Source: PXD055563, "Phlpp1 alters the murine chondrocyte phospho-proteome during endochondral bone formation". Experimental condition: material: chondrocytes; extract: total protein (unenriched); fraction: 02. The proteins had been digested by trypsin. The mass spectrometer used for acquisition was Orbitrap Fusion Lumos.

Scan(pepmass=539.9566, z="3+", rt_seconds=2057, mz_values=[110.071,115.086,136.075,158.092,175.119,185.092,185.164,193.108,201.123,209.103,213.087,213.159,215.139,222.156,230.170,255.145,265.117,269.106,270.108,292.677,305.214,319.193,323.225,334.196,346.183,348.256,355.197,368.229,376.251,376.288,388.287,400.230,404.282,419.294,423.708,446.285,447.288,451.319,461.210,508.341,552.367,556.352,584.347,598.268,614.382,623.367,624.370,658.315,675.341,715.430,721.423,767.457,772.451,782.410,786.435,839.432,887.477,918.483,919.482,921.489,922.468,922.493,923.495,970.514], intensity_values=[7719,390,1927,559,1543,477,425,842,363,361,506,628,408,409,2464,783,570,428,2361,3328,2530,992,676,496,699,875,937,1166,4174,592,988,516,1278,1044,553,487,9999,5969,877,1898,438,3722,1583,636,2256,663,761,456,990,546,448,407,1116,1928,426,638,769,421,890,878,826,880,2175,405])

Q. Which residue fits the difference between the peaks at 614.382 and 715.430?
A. The gap amounts to 101.048; the matching residue is threonine (T) at residue mass 101.048.

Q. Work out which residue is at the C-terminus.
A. Lysine [K].

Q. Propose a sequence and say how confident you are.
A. (tmtpro)-AAHM(ox)DGTYK(tmtpro) 99%

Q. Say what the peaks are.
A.
m/z 110.07: immonium H
m/z 136.08: immonium Y
m/z 209.10: internal AH
m/z 265.12: internal TY
m/z 292.68: b3 2+
m/z 305.21: tag ion
m/z 348.26: a1
m/z 376.25: b1
m/z 419.29: a2
m/z 423.71: b5 2+
m/z 447.29: b2
m/z 451.32: y1
m/z 556.35: a3
m/z 584.35: b3
m/z 614.38: y2
m/z 715.43: y3
m/z 772.45: y4
m/z 782.41: b5-CH4SO
m/z 839.43: b6-CH4SO
m/z 887.48: y5
m/z 970.51: y6-CH4SO

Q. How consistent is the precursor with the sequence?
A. The computed m/z is 539.9565; the error is therefore +0.1 ppm.

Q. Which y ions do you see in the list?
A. y1, y2, y3, y4 and y5.

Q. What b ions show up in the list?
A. b1, b2, b3 and b5.

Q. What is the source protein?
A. Transmembrane emp24 domain-containing protein 2 (Tmed2, Q9R0Q3), residues 83 to 91.